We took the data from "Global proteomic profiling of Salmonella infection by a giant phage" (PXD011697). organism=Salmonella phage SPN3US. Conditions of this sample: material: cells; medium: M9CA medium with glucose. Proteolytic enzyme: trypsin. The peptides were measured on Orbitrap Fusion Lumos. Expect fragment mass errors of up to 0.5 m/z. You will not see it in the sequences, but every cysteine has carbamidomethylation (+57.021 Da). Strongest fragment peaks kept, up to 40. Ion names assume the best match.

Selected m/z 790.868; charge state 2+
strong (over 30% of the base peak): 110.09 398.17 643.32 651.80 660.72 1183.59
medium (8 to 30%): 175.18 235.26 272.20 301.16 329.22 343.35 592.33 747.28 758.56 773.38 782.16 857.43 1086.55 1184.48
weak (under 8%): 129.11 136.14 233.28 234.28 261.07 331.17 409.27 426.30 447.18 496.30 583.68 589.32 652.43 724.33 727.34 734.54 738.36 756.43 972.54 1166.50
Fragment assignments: 110.09 is imm. H, 136.14 is imm. Y, 175.18 is y1+, 233.28 is a2+, 261.07 is b2+, 272.20 is y2+, 398.17 is b3+, 409.27 is y3+, 496.30 is y4+, 592.33 is b5-NH3+, 643.32 is y5+, 651.80 is y11-H2O++, 660.72 is y11++, 724.33 is b6+, 758.56 is y6+, 782.16 is prec-H2O++, 857.43 is y7+, 972.54 is y8+, 1086.55 is y9+, 1166.50 is y10-NH3+, 1183.59 is y10+, 1184.48 is y10+ isotope
Interpretation: PYHPNDVDFSHPR
Probability: 99%
Mods: none
Chemical formula: C71H97N21O21
Calculated mass: 1579.7168 Da
Matched intensity: 78%
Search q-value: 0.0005
Residues whose order the peaks leave open: P1-Y2